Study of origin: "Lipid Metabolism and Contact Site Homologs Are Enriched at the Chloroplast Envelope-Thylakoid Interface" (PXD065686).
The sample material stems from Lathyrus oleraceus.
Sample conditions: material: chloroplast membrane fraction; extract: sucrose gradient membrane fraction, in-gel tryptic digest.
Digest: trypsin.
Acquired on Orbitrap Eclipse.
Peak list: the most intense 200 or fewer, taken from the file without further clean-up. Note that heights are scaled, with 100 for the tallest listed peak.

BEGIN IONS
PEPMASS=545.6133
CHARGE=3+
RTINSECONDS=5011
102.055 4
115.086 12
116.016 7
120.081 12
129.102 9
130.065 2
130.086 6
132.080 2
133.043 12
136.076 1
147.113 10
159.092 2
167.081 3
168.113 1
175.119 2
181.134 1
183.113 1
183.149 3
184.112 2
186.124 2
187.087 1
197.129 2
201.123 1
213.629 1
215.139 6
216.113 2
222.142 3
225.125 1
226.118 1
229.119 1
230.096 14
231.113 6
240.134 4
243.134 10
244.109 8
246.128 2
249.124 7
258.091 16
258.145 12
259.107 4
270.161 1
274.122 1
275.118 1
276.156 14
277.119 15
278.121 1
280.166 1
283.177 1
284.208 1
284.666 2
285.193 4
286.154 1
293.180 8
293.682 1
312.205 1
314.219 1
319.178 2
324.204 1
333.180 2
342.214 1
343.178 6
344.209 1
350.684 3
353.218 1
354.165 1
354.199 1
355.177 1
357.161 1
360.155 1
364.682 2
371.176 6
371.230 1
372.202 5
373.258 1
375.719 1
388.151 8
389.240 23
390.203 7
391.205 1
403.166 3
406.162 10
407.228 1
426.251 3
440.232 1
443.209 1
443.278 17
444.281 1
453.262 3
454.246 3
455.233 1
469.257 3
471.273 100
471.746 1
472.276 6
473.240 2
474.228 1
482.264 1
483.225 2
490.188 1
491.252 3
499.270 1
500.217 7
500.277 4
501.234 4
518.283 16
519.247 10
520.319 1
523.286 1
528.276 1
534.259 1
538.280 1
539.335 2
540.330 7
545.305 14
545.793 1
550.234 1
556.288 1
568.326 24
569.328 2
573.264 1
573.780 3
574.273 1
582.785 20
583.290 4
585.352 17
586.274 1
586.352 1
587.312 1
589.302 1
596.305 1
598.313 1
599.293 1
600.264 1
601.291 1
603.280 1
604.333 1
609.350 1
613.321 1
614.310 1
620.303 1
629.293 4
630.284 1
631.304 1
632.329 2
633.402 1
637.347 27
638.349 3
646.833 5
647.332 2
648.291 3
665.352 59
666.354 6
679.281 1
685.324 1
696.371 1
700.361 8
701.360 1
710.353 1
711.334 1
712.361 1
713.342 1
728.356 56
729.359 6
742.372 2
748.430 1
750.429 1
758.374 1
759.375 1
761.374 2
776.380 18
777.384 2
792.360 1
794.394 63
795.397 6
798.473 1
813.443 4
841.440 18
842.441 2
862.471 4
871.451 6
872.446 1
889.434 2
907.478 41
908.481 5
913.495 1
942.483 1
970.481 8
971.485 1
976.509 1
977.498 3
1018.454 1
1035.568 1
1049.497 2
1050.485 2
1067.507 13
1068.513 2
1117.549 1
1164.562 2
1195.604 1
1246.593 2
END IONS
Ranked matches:
1. KGWVPC[+57.0215]LEFELEK (prob. 0.99)
PTMs: carbamidomethylation on C6; Elemental formula: C76H115N17O21S; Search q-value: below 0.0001; Measured neutral mass: 1633.818 Da; Residues whose order the peaks leave open: K1-G2
Identified fragments: 471.273 [b4] | 794.394 [y6] | 665.352 [y5] | 728.356 [b6] | 907.478 [y7] | 568.326 [b5] | 389.240 [y3] | 582.785 [y9++] | 841.440 [b7] | 776.380 [y6-H2O] | 443.278 [a4] | 258.091 [internal PC[+57.0215]] | 518.283 [y4] | 277.119 [internal EF] | 276.156 [y2] | 230.096 [internal PC[+57.0215]-CO] | 1067.507 [y8] | 133.043 [imm(C(cam))] | 120.081 [imm(F)] | 258.145 [y2-H2O] | 243.134 [internal LE] | 147.113 [y1] | 406.162 [internal EFE] | 519.247 [internal LEFE] | 129.102 [y1-H2O] | 700.361 [a6] | 244.109 [internal GW] | 388.151 [internal EFE-H2O] | 970.481 [b8] | 249.124 [internal EF-CO] | 540.330 [a5] | 390.203 [internal LEF] | 500.217 [internal PC[+57.0215]LE] | 795.397 [y6 iso1] | 371.176 [internal PC[+57.0215]L] | 130.086 [y1-NH3] | 472.276 [b4 iso1] | 215.139 [internal LE-CO] | 729.359 [b6 iso1] | 343.178 [internal GWV] | 666.354 [y5 iso1] | 908.481 [y7 iso1] | 372.202 [b3] | 500.277 [y4-H2O] | 102.055 [imm(E)] | 259.107 [internal EF-H2O] | 813.443 [a7] | 583.290 [y9++ iso1] | 454.246 [y7++] | 453.262 [b4-H2O] | 573.780 [y9-H2O++] | 403.166 [internal C[+57.0215]LE] | 842.441 [b7 iso1] | 216.113 [internal GW-CO] | 333.180 [y5++] | 1164.562 [y9] | 777.384 [y6-H2O iso1] | 1049.497 [y8-H2O] | 197.129 [internal VP] | 246.128 [internal C[+57.0215]L-CO] | 364.682 [b6++] | 569.328 [b5 iso1] | 1050.485 [y8-NH3] | 1246.593 [b10] | 1068.513 [y8 iso1] | 159.092 [imm(W)] | 186.124 [b2] | 284.666 [b5++] | 286.154 [internal WV] | 274.122 [internal C[+57.0215]L] | 355.177 [b3-NH3] | 711.334 [b6-NH3] | 225.125 [internal LE-H2O] | 344.209 [a3] | 1117.549 [b9] | 701.360 [a6 iso1] | 971.485 [b8 iso1] | 357.161 [internal VPC[+57.0215]] | 440.232 [internal GWVP] | 168.113 [b2-H2O] | 444.281 [a4 iso1] | 942.483 [a8] | 371.230 [y3-H2O] | 550.234 [internal C[+57.0215]LEF] | 534.259 [y8++] | 391.205 [internal LEF iso1] | 278.121 [internal EF iso1]